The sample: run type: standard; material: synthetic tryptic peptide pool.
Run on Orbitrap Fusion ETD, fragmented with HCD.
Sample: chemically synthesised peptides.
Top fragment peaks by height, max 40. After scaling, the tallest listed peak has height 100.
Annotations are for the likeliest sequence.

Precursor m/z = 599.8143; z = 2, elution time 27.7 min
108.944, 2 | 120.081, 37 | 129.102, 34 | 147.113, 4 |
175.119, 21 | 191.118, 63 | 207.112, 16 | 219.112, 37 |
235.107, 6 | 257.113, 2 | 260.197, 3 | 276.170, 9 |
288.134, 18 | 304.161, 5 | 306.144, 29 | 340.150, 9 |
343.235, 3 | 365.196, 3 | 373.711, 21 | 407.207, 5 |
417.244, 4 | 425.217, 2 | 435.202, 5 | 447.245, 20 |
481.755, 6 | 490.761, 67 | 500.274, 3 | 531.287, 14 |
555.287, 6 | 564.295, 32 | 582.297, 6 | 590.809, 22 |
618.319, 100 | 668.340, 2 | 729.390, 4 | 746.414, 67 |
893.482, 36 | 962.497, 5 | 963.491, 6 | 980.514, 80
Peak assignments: y1+ = 175.119, y2+ = 304.161, y3+ = 417.244, y4+ = 531.287, y5+ = 618.319, y6+ = 746.414, y6++ = 373.711, y7+ = 893.482, y7++ = 447.245, y8+ = 980.514, y8++ = 490.761, y9++ = 564.295, b2+ = 219.112, b3+ = 306.144, b6+ = 668.340, y6-NH3+ = 729.390, y6-NH3++ = 365.196, y8-H2O+ = 962.497, y8-NH3+ = 963.491, y8-H2O++ = 481.755, y9-H2O++ = 555.287, b3-H2O+ = 288.134, b4-H2O+ = 435.202, a2+ = 191.118, parent-H2O++ = 590.809, int. FS-CO = 207.112, int. FS = 235.107, int. FK = 276.170, immonium F = 120.081
Suggested sequence: AFSFKSNLER
Probability: 0.99
Alternative assignments: none close
PTMs: none | Elemental formula: C54H83N15O16 | Calculated mass: 1197.6142 Da | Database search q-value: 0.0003 | Observed mass: 1197.614 Da